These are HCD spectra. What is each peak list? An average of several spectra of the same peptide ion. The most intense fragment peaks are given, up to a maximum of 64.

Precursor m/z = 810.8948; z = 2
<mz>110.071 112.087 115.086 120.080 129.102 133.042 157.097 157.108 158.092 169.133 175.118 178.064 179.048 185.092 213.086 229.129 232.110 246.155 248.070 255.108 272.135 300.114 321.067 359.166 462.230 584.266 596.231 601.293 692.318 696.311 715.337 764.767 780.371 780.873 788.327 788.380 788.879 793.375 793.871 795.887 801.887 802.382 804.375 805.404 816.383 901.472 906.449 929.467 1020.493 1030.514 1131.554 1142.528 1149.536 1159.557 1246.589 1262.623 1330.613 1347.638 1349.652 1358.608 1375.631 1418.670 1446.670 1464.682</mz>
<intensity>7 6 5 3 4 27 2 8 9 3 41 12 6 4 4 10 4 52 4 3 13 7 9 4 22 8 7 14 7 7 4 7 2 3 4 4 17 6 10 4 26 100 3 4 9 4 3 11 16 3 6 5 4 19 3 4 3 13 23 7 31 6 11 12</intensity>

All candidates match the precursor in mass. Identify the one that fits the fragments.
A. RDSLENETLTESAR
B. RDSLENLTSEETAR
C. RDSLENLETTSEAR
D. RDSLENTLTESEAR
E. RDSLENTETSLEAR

D, RDSLENTLTESEAR. Matches among the b and y ions: 16 for A, 17 for B, 18 for C, 22 for D and 17 for E.

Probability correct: 0.99
Fragment annotation: 802.38 is prec-NH3++, 246.16 is y2+, 175.12 is y1+, 1375.63 is b12+, 801.89 is prec-H2O++, 1349.65 is y12+, 462.23 is y4+, 1159.56 is b10+, 1020.49 is y9+, 601.29 is b5+, 1347.64 is a12+, 272.14 is b2+, 1464.68 is y13+, 929.47 is b8+, 1446.67 is b13+, 229.13 is y2-NH3+, 816.38 is b7+, 158.09 is y1-NH3+, 584.27 is b5-NH3+, 157.11 is y1-H2O+, 692.32 is y6+, 1358.61 is b12-NH3+, 1131.55 is a10+, 1418.67 is a13+, 112.09 is R-NH3 immonium, 1142.53 is b10-NH3+, 901.47 is a8+, 788.38 is y7-NH3+, 359.17 is b3+, 1149.54 is y10+, 1262.62 is y11+, 805.40 is y7+, 715.34 is b6+, 1246.59 is b11+, 906.45 is y8+, 255.11 is b2-NH3+, 1030.51 is b9+